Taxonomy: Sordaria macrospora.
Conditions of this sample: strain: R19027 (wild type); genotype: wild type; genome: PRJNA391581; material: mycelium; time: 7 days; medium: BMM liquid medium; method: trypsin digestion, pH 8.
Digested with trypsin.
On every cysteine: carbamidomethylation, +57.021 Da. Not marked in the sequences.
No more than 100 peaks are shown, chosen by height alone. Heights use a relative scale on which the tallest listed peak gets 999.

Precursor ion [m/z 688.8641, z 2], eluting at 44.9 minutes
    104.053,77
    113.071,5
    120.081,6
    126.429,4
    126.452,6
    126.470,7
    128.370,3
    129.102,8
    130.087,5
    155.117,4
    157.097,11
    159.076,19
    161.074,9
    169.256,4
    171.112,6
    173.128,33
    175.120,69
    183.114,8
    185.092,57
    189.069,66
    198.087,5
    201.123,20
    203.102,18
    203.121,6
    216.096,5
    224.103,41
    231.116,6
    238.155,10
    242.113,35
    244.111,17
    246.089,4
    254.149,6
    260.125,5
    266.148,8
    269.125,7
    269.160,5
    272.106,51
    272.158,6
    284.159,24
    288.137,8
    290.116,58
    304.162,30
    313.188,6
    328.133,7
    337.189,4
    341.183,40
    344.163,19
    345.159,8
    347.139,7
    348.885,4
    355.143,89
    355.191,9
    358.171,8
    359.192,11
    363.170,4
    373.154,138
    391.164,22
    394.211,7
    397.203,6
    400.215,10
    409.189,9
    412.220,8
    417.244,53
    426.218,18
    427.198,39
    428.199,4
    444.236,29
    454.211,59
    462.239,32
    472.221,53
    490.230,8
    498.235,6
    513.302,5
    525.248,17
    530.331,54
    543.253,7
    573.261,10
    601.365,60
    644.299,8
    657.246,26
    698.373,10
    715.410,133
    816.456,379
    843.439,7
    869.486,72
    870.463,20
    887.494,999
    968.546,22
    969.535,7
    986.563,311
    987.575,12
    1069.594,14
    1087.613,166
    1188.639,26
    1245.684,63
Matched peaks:
| m/z | ion |
|---|---|
| 175.120 | y1 |
| 304.162 | y2 |
| 417.244 | y3 |
| 530.331 | y4 |
| 601.365 | y5 |
| 715.410 | y6 |
| 816.456 | y7 |
| 887.494 | y8 |
| 986.563 | y9 |
| 1087.613 | y10 |
| 1245.684 | y12 |
| 189.069 | b2 |
| 290.116 | b3 |
| 391.164 | b4 |
| 490.230 | b5 |
| 400.215 | y3-17 |
| 513.302 | y4-17 |
| 869.486 | y8-18 |
| 870.463 | y8-17 |
| 968.546 | y9-18 |
| 969.535 | y9-17 |
| 1069.594 | y10-18 |
| 272.106 | b3-18 |
| 373.154 | b4-18 |
| 472.221 | b5-18 |
| 161.074 | a2 |
| 363.170 | a4 |
| 462.239 | a5 |
| 159.076 | internal-GT |
| 171.112 | internal-VA |
| 173.128 | internal-TV-28 |
| 183.114 | internal-TV-18 |
| 185.092 | internal-TT-18 |
| 198.087 | internal-TN-18 |
| 201.123 | internal-TV |
| 203.102 | internal-TT |
| 216.096 | internal-TN |
| 242.113 | internal-GTT-18 |
| 254.149 | internal-TVA-18 |
| 260.125 | internal-GTT |
| 272.158 | internal-TVA |
| 358.171 | internal-ATNA |
| 359.192 | internal-GTTV |
| 104.053 | Imm-M |
Plausible peptides: {"MGTTVATNALLER": "99%"}
PTMs: none; Molecular formula: C57H101N17O20S; Theoretical neutral mass: 1375.7129 Da; Intensity explained: 82%; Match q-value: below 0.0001; Protein's organism: Sordaria macrospora; Neutral mass: 1375.714 Da